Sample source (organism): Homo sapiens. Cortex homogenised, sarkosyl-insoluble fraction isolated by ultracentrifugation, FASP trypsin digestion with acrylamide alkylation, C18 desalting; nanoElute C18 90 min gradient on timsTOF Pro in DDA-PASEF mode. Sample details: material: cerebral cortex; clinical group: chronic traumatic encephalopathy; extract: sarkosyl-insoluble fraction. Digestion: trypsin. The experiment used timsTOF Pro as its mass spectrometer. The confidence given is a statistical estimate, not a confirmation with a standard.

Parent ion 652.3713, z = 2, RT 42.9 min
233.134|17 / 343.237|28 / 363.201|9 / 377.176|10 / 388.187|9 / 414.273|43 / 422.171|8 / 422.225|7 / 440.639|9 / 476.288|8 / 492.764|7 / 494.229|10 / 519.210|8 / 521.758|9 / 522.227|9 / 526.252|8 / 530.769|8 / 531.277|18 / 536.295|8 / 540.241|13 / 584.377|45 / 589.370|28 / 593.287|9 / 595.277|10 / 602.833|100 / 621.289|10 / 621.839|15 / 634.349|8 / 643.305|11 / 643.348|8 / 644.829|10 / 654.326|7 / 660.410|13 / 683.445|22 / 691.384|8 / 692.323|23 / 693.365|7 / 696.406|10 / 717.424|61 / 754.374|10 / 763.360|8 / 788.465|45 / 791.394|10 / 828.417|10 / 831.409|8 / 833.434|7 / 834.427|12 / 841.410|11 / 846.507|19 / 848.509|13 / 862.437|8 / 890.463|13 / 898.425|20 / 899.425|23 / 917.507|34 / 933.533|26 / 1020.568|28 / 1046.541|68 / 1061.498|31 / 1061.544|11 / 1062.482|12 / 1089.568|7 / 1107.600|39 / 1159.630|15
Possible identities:
* VPSSSYVAVAPVK: high
Modifications: none; Chemical formula: C60H98N14O18; Intensity explained: 33%; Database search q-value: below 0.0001; Observed mass: 1302.728 Da
Marked peaks: y3 (343.237) | y4 (414.273) | y6 (584.377) | y12++ (602.833) | b6 (621.289) | y7 (683.445) | b8 (791.394) | y8 (846.507) | b9 (890.463) | y9 (933.533) | y10 (1020.568) | y11 (1107.600)